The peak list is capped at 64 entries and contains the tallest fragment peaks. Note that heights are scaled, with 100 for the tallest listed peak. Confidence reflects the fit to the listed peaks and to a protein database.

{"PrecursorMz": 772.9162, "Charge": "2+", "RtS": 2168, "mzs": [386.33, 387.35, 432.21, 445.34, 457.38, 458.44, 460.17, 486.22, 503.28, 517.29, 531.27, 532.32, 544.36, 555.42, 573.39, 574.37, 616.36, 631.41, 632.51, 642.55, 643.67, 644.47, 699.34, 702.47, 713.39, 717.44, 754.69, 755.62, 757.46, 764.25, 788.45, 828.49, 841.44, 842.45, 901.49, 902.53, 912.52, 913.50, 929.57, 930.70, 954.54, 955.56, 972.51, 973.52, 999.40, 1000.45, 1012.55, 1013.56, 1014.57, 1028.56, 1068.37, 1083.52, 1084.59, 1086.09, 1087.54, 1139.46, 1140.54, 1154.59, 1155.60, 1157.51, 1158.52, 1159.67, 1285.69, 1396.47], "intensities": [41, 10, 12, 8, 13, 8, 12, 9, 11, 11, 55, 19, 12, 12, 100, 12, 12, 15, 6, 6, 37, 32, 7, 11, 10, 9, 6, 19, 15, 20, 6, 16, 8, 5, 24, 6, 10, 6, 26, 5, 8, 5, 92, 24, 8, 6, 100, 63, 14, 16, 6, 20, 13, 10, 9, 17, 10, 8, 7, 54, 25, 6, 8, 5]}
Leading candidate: MQKEVTALAPPTMK (confidence 0.99)
Modified residues: none | Calculated monoisotopic mass: 1543.8102 Da | Bonds covered: 8 of 13 | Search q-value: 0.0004 | Neutral mass: 1543.818 Da | Order not fixed by the main ion series: M1-Q2, P10-K14
Fragment matches: 573.39: y5 | 757.46: y7 | 828.49: y8 | 929.57: y9 | 1028.56: y10 | 1157.51: y11 | 1285.69: y12 | 643.67: y12++ | 517.29: b4 | 616.36: b5 | 717.44: b6 | 788.45: b7 | 901.49: b8 | 972.51: b9 | 912.52: y9-NH3 | 699.34: b6-H2O | 954.54: b9-H2O | 764.25: precursor-H2O++ | 574.37: y5 isotope | 902.53: b8 isotope | 913.50: y9-NH3 isotope | 930.70: y9 isotope | 973.52: b9 isotope | 1158.52: y11 isotope

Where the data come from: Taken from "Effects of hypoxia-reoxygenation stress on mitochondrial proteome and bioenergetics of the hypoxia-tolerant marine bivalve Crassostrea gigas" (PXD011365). Sample species: Magallana gigas. Conditions of this sample: material: gill mitochondria. Proteolysis: trypsin. Acquired with CID fragmentation. Fragments were measured at unit resolution, so match them within 0.5 m/z.